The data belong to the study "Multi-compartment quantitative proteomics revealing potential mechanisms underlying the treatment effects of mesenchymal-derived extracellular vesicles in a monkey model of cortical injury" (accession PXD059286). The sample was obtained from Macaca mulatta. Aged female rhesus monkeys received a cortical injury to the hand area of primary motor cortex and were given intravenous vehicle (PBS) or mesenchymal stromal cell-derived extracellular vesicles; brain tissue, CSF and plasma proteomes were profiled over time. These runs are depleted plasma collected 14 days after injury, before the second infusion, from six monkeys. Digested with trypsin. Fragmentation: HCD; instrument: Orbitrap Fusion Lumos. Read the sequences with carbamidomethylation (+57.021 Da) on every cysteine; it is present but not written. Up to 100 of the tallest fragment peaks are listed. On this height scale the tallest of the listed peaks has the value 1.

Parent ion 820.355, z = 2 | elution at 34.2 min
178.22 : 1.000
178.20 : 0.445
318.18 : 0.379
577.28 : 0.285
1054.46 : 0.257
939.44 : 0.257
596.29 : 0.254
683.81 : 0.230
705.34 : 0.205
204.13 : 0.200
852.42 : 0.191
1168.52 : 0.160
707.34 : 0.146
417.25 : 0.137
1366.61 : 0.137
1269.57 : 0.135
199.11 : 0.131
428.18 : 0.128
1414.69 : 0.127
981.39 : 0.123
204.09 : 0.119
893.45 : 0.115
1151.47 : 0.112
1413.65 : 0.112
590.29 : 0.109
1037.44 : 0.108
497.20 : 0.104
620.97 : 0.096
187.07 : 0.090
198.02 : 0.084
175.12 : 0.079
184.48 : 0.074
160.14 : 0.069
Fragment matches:
204.13: y2+ +GK
318.18: y3+ +N
417.25: y4+ +V
577.28: y5+ +C
705.34: y6+ +Q
939.44: y8+ +SF
1054.46: y9+ +D
1168.52: y10+ +N
1269.57: y11+ +T
1366.61: y12+ +P
683.81: y12++
187.07: b2+ +AD
1037.44: y9-NH3+
1151.47: y10-NH3+
199.11: PT internal
428.18: PTND internal
Sequence: ADSPTNDSFQCVNGK - confident
PTMs: only the fixed ones | Monoisotopic mass: 1638.6944 Da | Intensity explained: 48% | Bonds covered: 11 of 14 | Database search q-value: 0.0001 | Residues whose order the peaks leave open: A1-D2, S8-F9, G14-K15